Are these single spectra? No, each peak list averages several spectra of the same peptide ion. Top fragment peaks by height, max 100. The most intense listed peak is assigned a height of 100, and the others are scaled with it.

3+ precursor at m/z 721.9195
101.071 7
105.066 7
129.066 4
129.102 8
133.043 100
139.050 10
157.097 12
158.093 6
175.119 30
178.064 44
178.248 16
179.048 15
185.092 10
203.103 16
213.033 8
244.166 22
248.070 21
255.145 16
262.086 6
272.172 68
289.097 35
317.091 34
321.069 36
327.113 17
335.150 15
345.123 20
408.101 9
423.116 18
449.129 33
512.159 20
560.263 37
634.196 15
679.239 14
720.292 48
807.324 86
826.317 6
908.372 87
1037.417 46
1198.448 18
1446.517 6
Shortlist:
- SSC[Carbamidomethyl]C[Carbamidomethyl]QPSC[Carbamidomethyl]C[Carbamidomethyl]ETSC[Carbamidomethyl]C[Carbamidomethyl]QPR (prob. 0.99)
Modified residues: carbamidomethylation on C3, carbamidomethylation on C4, carbamidomethylation on C8, carbamidomethylation on C9, carbamidomethylation on C13 and carbamidomethylation on C14
Chemical formula: C77H126N28O33S6
Explained intensity: 77%
Taxon: Homo sapiens
Stretches of unproven order: S1-S7, C14-Q15
Annotated peaks: y1 at 175.12, y2 at 272.17, y4 at 560.26, y5 at 720.29, y6 at 807.32, y7 at 908.37, y8 at 1037.42, y10++ at 679.24, y1-NH3 at 158.09, y2-NH3 at 255.15, b3-H2O at 317.09, int PS-CO at 157.10, int PS at 185.09, int SC[Carbamidomethyl] at 248.07, int C[Carbamidomethyl]Q at 289.10, int C[Carbamidomethyl]C[Carbamidomethyl] at 321.07, int PSC[Carbamidomethyl]-H2O at 327.11, int PSC[Carbamidomethyl] at 345.12, int SC[Carbamidomethyl]C[Carbamidomethyl] at 408.10, int C[Carbamidomethyl]C[Carbamidomethyl]Q at 449.13, int PSC[Carbamidomethyl]C[Carbamidomethyl]E at 634.20, imm. Q at 101.07, imm. C(cam) at 133.04

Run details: Sample species: Homo sapiens. Ions fragmented via HCD.